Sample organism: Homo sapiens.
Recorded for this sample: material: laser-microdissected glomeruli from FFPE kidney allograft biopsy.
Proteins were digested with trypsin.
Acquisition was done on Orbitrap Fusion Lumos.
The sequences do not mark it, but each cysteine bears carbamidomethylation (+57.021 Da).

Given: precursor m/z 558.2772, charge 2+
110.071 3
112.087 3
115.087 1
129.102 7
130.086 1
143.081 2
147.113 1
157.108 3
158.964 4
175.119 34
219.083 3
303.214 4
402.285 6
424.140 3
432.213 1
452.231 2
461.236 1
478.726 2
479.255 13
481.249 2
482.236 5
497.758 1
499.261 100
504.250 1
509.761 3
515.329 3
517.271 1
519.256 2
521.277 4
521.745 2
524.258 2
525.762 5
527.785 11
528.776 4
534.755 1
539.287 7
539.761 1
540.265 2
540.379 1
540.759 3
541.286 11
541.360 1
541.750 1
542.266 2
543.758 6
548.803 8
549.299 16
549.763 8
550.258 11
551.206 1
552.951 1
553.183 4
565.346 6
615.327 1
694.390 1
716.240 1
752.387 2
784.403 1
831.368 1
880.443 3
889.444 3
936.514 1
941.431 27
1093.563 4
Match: AAQEEYVKR + a sodium ion in place of a proton (+21.982 Da) (site open)
Match probability: 0.90
Other possibilities: none close
Neutral mass: 1114.540 Da
Fragment assignments: 112.09 [Imm-R-NH3], 115.09 [a2], 143.08 [b2], 157.11 [y1-H2O], 175.12 [y1], 303.21 [y2], 402.29 [y3], 478.73 [y7-NH3(2+)], 549.76 [precursor-NH3(2+)], 551.21 [b5], 565.35 [y4], 694.39 [y5], 941.43 [b8]